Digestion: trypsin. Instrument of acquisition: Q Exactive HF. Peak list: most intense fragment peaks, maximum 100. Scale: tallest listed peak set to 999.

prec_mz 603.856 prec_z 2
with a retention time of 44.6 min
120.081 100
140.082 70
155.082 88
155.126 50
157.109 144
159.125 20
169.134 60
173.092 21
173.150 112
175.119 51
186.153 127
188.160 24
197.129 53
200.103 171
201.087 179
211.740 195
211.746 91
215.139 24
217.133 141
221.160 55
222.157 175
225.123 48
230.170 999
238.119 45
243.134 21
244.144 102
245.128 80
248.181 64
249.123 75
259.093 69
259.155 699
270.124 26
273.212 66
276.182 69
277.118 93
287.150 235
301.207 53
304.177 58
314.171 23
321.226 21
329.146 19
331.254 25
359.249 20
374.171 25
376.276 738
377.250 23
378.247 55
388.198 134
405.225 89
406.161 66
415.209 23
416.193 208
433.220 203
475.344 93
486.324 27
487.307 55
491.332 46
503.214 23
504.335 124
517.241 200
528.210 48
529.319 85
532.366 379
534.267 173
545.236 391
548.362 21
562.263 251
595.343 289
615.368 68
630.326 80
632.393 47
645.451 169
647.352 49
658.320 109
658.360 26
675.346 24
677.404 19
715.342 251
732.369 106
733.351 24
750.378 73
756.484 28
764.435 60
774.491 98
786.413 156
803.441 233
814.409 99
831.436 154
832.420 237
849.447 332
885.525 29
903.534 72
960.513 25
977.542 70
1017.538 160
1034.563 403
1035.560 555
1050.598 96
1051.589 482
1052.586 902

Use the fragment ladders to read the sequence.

The uncharged mass of the precursor at m/z 603.856 (2+) is 1205.697 Da.

y series, C-terminal residue first, counted from water plus a proton (19.018):
y1 376.276: +357.258 = K(+229.16)
y2 475.344: +99.068 = V
y3 532.366: +57.022 = G
y4 645.451: +113.085 = L/I
y5 774.491: +129.040 = E
y6 903.534: +129.043 = E
y7 1050.598: +147.064 = F
Final y -> MH+: 156.11 = R

b ladder as read from the N-terminus, with a proton (1.007) as the base:
b2 304.177: +303.170 = a gap that could be F + R
b3 433.220: +129.043 = E
b4 562.263: +129.043 = E
b5 675.346: +113.083 = L/I
b6 732.369: +57.023 = G
b7 831.436: +99.067 = V
What is left from the last b ion to MH+ less water: 357.26 = K(+229.16)

The matched sequence, RFEELGVK(tmt), has a theoretical mass of 1205.697 Da. Caveat: nothing in these steps tells L from I.

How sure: 0.99
Explained peaks: 120.08 [Imm-F]; 230.17 [cleaved tag]; 276.18 [a2]; 287.15 [b2-NH3]; 304.18 [b2]; 359.25 [y1-NH3]; 376.28 [y1]; 405.23 [a3]; 406.16 [int. FEE]; 415.21 [b3-H2O]; 416.19 [b3-NH3]; 433.22 [b3]; 475.34 [y2]; 532.37 [y3]; 534.27 [a4]; 545.24 [b4-NH3]; 562.26 [b4]; 595.34 [prec-NH3²⁺]; 645.45 [y4]; 647.35 [a5]; 658.32 [b5-NH3]; 675.35 [b5]; 715.34 [b6-NH3]; 732.37 [b6]; 756.48 [y5-H2O]; 774.49 [y5]; 803.44 [a7]; 814.41 [b7-NH3]; 831.44 [b7]; 885.53 [y6-H2O]; 903.53 [y6]; 1050.60 [y7]